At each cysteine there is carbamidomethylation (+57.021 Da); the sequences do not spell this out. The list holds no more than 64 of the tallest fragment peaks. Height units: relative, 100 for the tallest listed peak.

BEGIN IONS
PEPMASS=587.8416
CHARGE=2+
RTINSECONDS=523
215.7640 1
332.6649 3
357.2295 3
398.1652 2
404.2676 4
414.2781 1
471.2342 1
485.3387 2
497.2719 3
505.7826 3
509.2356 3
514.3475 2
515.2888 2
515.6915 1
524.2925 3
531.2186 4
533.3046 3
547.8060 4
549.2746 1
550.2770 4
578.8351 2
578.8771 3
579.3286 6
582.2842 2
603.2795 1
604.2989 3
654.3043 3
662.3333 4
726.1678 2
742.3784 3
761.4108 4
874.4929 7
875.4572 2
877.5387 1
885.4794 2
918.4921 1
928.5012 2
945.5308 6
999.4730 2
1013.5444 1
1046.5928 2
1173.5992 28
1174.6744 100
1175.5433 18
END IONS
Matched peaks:
m/z 404.2676: y3 +TRK
m/z 533.3046: y4 +E
m/z 761.4108: y6 +VE
m/z 874.4929: y7 +I
m/z 945.5308: y8 +A
m/z 1046.5928: y9 +T
m/z 414.2781: b4
m/z 515.2888: y4-H2O
m/z 928.5012: y8-NH3
m/z 505.7826: b9-H2O(2+)
m/z 578.8351: parent-H2O(2+)
m/z 579.3286: parent-NH3(2+)
m/z 1174.6744: parent
Possible sequences: {"KTAIVEETRK": "99%"}
PTMs: none
Elemental formula: C50H91N15O17
Monoisotopic mass: 1173.6717 Da
Error: -2.6 ppm
Intensity explained: 55%
Bond coverage: 6 of 9
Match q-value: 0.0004
Protein: DNA-directed RNA polymerase subunit beta' (rpoC, Q9AAU1)
Residues: 650-659
Measured neutral mass: 1173.669 Da

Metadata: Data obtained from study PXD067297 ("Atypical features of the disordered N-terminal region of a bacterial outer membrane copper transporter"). The sample was prepared from Caulobacter vibrioides NA1000. Recorded for this sample: strain: NA1000; medium: PYE. Protease: trypsin. These spectra were measured on timsTOF Pro.